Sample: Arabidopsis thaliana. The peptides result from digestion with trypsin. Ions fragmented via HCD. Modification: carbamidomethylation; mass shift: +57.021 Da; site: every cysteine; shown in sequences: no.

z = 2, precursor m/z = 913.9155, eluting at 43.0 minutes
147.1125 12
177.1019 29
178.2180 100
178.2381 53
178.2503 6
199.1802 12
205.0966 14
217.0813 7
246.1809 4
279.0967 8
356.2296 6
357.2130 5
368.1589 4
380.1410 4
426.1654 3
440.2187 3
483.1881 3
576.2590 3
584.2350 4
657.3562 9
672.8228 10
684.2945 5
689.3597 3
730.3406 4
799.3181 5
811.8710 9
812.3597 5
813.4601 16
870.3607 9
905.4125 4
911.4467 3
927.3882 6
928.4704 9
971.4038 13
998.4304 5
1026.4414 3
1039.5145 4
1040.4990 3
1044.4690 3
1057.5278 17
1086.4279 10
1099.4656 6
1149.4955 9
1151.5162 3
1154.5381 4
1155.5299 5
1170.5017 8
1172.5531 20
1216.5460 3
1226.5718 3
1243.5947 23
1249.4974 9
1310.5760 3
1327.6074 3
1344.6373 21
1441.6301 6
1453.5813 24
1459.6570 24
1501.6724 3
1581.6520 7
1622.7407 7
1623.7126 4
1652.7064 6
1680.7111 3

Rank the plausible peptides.
GFYDTADEDRPADQVK
How sure: 99%
Could also be: -

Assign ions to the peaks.
147.1125 y1, 246.1809 y2, 657.3562 y6, 813.4601 y7, 1057.5278 y9, 1172.5531 y10, 1243.5947 y11, 1344.6373 y12, 672.8228 y12(2+), 1459.6570 y13, 730.3406 y13(2+), 1622.7407 y14, 811.8710 y14(2+), 205.0966 b2, 368.1589 b3, 483.1881 b4, 584.2350 b5, 1453.5813 b13, 1581.6520 b14, 1680.7111 b15, 356.2296 y3-H2O, 357.2130 y3-NH3, 911.4467 y8-NH3, 1039.5145 y9-H2O, 1040.4990 y9-NH3, 1154.5381 y10-H2O, 1155.5299 y10-NH3, 1226.5718 y11-NH3, 1327.6074 y12-NH3, 1249.4974 b11-H2O, 177.1019 a2, 217.0813 DT internal, 279.0967 YD internal, 426.1654 FYD internal

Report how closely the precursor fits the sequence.
Error in ppm: +2.5 (calculated m/z 913.9132).

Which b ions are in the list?
b2, b3, b4, b5, b13, b14 and b15.